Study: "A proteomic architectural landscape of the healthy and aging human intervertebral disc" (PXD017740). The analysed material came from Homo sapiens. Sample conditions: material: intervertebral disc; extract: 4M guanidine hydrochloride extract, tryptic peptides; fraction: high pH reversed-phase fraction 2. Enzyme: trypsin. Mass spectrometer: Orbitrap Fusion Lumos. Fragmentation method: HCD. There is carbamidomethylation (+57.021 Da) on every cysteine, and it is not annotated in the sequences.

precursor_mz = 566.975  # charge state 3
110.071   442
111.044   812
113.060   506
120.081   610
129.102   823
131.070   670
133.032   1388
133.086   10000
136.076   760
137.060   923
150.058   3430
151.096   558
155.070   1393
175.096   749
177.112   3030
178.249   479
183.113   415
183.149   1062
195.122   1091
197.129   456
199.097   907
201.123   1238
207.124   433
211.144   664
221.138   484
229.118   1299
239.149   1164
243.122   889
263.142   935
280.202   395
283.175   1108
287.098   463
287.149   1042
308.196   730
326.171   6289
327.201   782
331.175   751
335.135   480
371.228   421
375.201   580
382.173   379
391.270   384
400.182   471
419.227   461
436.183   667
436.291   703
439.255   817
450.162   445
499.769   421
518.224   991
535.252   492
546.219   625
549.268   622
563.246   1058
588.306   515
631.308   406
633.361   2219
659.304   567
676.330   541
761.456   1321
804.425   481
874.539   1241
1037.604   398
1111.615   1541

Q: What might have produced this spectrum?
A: LDGNYLKPPIPLDLM
Match confidence: secure, 99%

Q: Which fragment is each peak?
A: 150.06 y1; 263.14 y2; 588.31 y5; 229.12 b2; 400.18 b4; 563.25 b5; 676.33 b6; 804.43 b7; 499.77 b9++; 1111.62 b10; 382.17 b4-H2O; 546.22 b5-NH3; 659.30 b6-NH3; 201.12 a2; 535.25 a5; 287.10 internal DGN; 308.20 internal PPI; 326.17 internal PLD; 335.14 internal GNY; 436.29 internal LKPP; 439.26 internal IPLD; 450.16 internal DGNY; 633.36 internal PPIPLD; 136.08 Y immonium